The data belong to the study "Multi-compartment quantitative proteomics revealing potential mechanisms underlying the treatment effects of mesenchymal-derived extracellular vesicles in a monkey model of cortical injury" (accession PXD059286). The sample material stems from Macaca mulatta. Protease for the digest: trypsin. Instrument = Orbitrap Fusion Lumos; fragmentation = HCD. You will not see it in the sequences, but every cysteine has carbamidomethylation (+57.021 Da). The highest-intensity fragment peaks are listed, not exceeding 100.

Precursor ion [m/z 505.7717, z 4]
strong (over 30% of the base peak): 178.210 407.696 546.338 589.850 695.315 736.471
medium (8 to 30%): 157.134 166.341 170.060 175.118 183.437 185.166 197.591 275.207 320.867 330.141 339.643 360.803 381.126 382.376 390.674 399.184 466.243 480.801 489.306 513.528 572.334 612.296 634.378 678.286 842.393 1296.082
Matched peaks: 275.207 y(2) +KK | 736.471 y(6) | 489.306 y(8)²⁺ +QI | 546.338 y(9)²⁺ +N | 589.850 y(10)²⁺ +S | 466.243 b(4) | 695.315 b(6) +DN | 842.393 b(7) +F | 480.801 y(8)-NH3²⁺ | 678.286 b(6)-NH3 | 339.643 b(6)-NH3²⁺ | 330.141 SNQ internal
Proposed sequence: SQHLDNFSNQIGKLYKK, highly likely
PTMs: none; Chemical formula: C90H142N26O27; Calculated mass: 2019.0538 Da; Share of listed intensity explained: 51%; Bond coverage: 7 of 16; Measured neutral mass: 2019.058 Da; Residues whose order the peaks leave open: S1-L4, D5-N6, Q10-I11, G12-Y15